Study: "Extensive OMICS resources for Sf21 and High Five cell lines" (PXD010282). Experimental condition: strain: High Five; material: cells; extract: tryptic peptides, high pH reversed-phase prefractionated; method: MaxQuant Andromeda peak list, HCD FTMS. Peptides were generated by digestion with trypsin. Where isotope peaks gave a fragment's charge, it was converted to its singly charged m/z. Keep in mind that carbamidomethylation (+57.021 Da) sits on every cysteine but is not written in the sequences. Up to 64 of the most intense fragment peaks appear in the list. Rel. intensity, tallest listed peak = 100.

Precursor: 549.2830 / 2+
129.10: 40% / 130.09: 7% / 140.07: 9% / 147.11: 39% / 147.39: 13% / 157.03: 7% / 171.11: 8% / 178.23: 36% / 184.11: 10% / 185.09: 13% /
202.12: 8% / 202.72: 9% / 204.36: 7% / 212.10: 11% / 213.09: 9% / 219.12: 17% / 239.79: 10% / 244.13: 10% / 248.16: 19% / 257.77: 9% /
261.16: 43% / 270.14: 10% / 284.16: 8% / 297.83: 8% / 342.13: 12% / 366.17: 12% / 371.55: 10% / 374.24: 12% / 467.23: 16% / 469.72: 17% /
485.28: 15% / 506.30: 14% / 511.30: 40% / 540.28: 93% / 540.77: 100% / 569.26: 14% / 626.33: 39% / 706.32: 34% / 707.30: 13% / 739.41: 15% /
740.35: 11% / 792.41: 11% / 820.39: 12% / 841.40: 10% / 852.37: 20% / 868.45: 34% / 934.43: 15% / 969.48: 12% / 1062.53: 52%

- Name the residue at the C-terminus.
  Residue: lysine (K).

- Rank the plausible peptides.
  {"QTELDHLNK": 0.99}

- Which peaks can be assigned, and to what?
  precursor-17(2+): 540.77
precursor-18(2+): 540.28
y2: 261.16
y4: 511.30
y1-18: 129.10
y1: 147.11
y5: 626.33
b6-18: 706.32
y7: 868.45
b8-18(2+): 467.23
y6: 739.41
b8-17: 934.43
b5-18: 569.26
b6-17: 707.30
b3-17: 342.13
int(LDH): 366.17
y3: 374.24
b2-18: 212.10
y2-17: 244.13
b2-17: 213.09
a2: 202.12
y1-17: 130.09

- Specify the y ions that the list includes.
  y1, y2, y3, y4, y5, y6 and y7.

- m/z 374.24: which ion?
  m/z 374.24 is y3: the last 3 residues (LNK), charge 1+.

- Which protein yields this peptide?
  SFRICE_008314 (SFRICE_008314, A0A2H1WAL2, Spodoptera frugiperda), residues 549 to 557 (shared; other genes: 2).

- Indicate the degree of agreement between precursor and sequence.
  That is an error of +0.1 ppm, since the calculated m/z is 549.2829.